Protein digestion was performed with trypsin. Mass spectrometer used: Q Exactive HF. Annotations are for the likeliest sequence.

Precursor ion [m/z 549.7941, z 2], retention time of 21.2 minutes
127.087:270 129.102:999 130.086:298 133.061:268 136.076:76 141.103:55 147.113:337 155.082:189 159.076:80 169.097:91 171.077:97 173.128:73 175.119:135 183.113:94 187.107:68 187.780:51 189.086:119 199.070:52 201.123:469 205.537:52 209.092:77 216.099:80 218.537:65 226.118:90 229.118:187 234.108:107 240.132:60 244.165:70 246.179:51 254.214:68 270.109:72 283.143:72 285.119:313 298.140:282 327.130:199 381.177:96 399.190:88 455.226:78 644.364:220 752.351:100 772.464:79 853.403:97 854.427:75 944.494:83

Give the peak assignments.
y1-H2O = 129.102; y1 = 147.113; y1-NH3 = 130.086; internal-PAE = 298.140; a2 = 127.087; y6 = 644.364; b4 = 327.130; b2 = 155.082; b8 = 752.351; b9 = 853.403; internal-PAET = 399.190; y9 = 944.494; y7 = 772.464; b5 = 455.226; internal-PGD = 270.109; y2 = 246.179

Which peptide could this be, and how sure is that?
GPGDKPAETVK
Confidence: 0.99

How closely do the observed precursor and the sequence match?
Calculation gives m/z 549.7931, hence an error of +1.8 ppm.